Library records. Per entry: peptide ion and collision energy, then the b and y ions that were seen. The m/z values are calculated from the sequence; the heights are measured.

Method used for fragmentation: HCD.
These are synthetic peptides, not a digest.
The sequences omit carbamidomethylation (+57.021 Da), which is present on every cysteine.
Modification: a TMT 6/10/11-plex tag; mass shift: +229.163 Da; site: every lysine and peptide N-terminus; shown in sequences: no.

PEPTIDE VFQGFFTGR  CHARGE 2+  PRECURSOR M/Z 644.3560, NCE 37
175.119 41 y1
232.140 10 y2
329.239 71 b1
333.188 7 y3
476.307 29 b2
480.257 8 y4
604.366 26 b3
627.325 8 y5
661.387 62 b4
684.346 30 y6
808.456 72 b5
812.405 24 y7
955.524 27 b6
959.473 100 y8
1056.572 11 b7
1113.593 17 b8

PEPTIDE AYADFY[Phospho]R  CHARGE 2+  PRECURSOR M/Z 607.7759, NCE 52
175.119 100 y1
301.207 75 b1
418.149 12 y2
464.271 51 b2
535.308 22 b3
565.217 40 y3
650.335 61 b4
680.244 5 y4
751.281 3 y5
914.344 2 y6

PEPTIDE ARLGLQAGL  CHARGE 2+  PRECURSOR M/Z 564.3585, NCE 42
132.102 49 y1
189.123 67 y2
260.160 7 y3
301.207 8 b1
314.211 18 b4++
370.753 18 b5++
388.219 4 y4
434.782 100 b6++
457.308 7 b2
470.301 19 b7++
498.811 20 b8++
570.393 1 b3
627.414 6 b4
740.498 16 b5
827.510 2 y8
868.557 12 b6
939.594 1 b7
996.615 2 b8

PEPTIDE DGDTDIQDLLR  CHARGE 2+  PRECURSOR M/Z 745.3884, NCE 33
175.119 47 y1
288.203 6 y2
345.197 27 b1
401.287 89 y3
402.219 4 b2
516.314 5 y4
517.246 60 b3
618.293 7 b4
644.373 5 y5
733.320 100 b5
757.457 79 y6
846.404 24 b6
872.484 4 y7
973.531 36 y8
1089.490 60 b8
1145.580 23 y10
1202.574 16 b9
1315.658 12 b10

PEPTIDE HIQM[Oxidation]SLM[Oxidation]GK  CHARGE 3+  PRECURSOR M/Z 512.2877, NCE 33
240.660 1 b2++
304.690 51 b3++
347.212 8 y4++
367.229 28 b1
376.276 18 y1
378.207 66 b4++
390.728 2 y5++
421.723 63 b5++
433.297 100 y2
478.265 4 b6++
480.313 30 b2
551.783 4 b7++
580.333 82 y3
608.372 32 b3
693.417 11 y4
755.407 6 b4
780.449 8 y5
842.439 10 b5
927.484 2 y6
955.523 4 b6

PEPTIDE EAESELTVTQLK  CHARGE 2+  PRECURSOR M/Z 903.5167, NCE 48
359.213 100 b1
376.276 42 y1
430.250 40 b2
489.360 16 y2
559.292 57 b3
617.418 5 y3
646.325 38 b4
718.466 6 y4
775.367 63 b5
888.451 18 b6
918.582 1 y6
989.499 9 b7

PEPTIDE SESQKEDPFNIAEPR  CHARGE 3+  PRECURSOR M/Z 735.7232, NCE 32
175.119 5 y1
272.172 45 y2
317.202 2 b1
446.245 3 b2
472.251 3 y4
509.800 3 b5++
574.322 5 b6++
631.835 100 b7++
699.378 2 y6
753.896 3 b9++
810.917 12 b10++
867.459 6 b11++
880.462 2 y13++
902.978 6 b12++
943.500 44 y8
967.499 14 b13++
1016.025 3 b14++
1262.663 2 b7

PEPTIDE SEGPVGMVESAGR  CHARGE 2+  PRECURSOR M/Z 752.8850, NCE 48
175.119 61 y1
232.140 18 y2
303.178 15 y3
317.202 53 b1
390.210 59 y4
446.245 53 b2
503.266 80 b3
519.252 10 y5
600.319 12 b4
618.321 9 y6
699.387 28 b5
749.361 5 y7
756.409 100 b6
806.383 13 y8
887.449 30 b7
905.451 4 y9
986.518 5 b8
1002.504 5 y10
1059.525 18 y11
1188.568 3 y12

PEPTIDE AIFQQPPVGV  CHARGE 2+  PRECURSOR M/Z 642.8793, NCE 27
175.108 1 y2
301.207 1 b1
371.229 5 y4
414.291 5 b2
468.282 77 y5
561.360 5 b3
596.340 1 y6
689.418 15 b4
817.477 100 b5
914.530 1 b6

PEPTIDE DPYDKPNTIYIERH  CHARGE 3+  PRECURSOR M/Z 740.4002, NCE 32
156.077 13 y1
312.178 9 y2
345.197 64 b1
441.220 1 y3
539.303 23 b5++
554.305 2 y4
587.829 1 b6++
605.313 3 b3
644.851 6 b7++
695.374 100 b8++
717.368 9 y5
720.340 50 b4
750.430 58 y10++
751.916 15 b9++
807.944 3 y11++
830.452 3 y6
833.448 12 b10++
889.990 8 b11++
931.500 3 y7
938.002 45 y13++
954.511 13 b12++
1045.542 2 y8
1142.595 9 y9